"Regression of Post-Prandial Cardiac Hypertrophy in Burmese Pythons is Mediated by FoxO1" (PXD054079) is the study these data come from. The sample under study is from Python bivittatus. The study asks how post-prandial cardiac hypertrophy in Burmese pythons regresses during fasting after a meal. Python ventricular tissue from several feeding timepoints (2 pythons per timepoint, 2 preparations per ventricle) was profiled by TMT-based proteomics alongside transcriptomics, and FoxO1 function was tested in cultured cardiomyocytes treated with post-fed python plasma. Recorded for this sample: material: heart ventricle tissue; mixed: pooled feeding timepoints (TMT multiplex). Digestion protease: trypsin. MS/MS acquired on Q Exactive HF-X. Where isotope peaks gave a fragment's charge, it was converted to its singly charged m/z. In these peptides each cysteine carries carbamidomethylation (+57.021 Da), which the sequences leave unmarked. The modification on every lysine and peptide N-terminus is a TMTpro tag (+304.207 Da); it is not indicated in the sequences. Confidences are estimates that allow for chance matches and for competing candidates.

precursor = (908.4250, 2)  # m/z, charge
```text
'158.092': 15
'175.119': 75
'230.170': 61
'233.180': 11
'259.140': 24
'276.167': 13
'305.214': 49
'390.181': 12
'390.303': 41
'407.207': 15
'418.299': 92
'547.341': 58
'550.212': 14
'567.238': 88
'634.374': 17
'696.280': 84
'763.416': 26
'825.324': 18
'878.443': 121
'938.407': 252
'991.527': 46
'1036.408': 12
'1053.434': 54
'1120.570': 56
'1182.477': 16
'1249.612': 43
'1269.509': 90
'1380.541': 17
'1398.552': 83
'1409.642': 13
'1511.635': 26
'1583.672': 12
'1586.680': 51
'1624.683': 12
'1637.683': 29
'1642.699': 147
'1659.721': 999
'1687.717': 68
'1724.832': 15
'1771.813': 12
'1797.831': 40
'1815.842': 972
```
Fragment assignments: 175.119: y1+ +R | 276.167: y2+ +T | 407.207: y3+ +M | 567.238: y4+ +C | 696.280: y5+ +E | 825.324: y6+ +E | 938.407: y7+ +L | 1053.434: y8+ +D | 1182.477: y9+ +E | 1269.509: y10+ +S | 1398.552: y11+ +E | 418.299: b1+ +L | 547.341: b2+ +E | 634.374: b3+ +S | 763.416: b4+ +E | 878.443: b5+ +D | 991.527: b6+ +L | 1120.570: b7+ +E | 1249.612: b8+ +E | 1409.642: b9+ +C | 158.092: y1-NH3+ | 259.140: y2-NH3+ | 390.181: y3-NH3+ | 550.212: y4-NH3+ | 1036.408: y8-NH3+ | 1380.541: y11-H2O+ | 390.303: a1+ | 1815.842: p+ | 305.214: intact tag
Sequence: LESEDLEECMTR (confident, 99%)
Formula: C67[13C]7H123N17[15N]2O29S2
Share of listed intensity explained: 62%
Bonds covered: 11 of 11
From protein: NADH dehydrogenase [ubiquinone] iron-sulfur protein 5 (NDUFS5, A0A9F2WI30)
Position in protein: 58-69